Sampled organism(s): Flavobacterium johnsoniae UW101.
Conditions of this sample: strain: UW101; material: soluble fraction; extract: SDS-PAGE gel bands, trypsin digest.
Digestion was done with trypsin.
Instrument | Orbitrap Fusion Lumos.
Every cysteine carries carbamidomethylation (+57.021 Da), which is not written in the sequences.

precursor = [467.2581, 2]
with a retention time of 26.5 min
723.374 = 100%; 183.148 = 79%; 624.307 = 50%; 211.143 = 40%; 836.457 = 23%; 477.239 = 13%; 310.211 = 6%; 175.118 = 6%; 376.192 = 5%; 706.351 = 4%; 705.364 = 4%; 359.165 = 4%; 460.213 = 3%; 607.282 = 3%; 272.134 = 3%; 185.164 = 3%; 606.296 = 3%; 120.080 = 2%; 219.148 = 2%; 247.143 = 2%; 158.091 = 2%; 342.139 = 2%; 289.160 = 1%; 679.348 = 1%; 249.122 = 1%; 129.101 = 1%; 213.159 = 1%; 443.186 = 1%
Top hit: PIVFTSNR (confidence 99%)
Elemental formula: C42H68N12O12
Theoretical neutral mass: 932.5080 Da
Intensity explained: 99%
Backbone bonds with an ion: 7 of 7
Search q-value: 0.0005
Cleavage: one end was not made by the enzyme
Interpreted peaks: {"723.374": "y6", "183.148": "a2", "624.307": "y5", "211.143": "b2", "836.457": "y7", "477.239": "y4", "310.211": "b3", "175.118": "y1", "376.192": "y3", "706.351": "y6-NH3", "705.364": "y6-H2O", "359.165": "y3-NH3", "460.213": "y4-NH3", "607.282": "y5-NH3", "272.134": "y2-NH3", "185.164": "internal IV-CO", "606.296": "y5-H2O", "120.080": "imm(F)", "219.148": "internal VF-CO", "247.143": "internal VF", "158.091": "y1-NH3", "289.160": "y2", "249.122": "internal FT", "213.159": "internal IV"}